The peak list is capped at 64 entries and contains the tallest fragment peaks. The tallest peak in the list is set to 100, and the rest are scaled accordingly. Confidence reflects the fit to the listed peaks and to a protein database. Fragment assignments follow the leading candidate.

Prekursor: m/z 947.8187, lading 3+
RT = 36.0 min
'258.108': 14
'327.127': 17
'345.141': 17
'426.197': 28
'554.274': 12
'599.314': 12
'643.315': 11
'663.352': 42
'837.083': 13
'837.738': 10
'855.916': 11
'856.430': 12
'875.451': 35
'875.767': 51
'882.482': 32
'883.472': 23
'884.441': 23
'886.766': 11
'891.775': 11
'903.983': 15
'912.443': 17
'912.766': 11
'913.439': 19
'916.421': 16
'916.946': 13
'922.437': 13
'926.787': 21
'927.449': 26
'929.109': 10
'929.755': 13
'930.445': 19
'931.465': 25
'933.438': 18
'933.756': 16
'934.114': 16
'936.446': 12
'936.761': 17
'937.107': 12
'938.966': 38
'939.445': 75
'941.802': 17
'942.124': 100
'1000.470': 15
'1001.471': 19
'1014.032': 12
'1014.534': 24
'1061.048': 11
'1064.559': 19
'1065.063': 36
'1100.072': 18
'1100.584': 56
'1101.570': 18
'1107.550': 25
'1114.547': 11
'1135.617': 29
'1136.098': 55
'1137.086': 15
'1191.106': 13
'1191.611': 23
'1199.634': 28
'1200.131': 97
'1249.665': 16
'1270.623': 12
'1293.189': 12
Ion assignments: 882.482 = y8; 1014.032 = y19++; 1064.559 = y20++; 1100.072 = y21++; 1135.617 = y22++; 1199.634 = y23++; 258.108 = b3; 345.141 = b4; 643.315 = b7; 1001.471 = b11; 1191.106 = y23-NH3++; 327.127 = b4-H2O; 426.197 = b5-H2O; 941.802 = precursor-H2O+++; 1014.534 = y19++ isotope; 1065.063 = y20++ isotope; 1191.611 = y23-NH3++ isotope
Plausible peptides:
1. DAASVQAATSVQAMQGKTTLPSQGPLQR: 0.90
PTMs: none | Theoretical neutral mass: 2840.4451 Da | Precursor error: -3.8 ppm | Order not shown by the fragments: D1-A3, S10-V11, Q12-L20, P21-R28

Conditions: Recorded for this sample: run type: standard. MS2 fragmentation method: HCD. Origin: chemical peptide synthesis.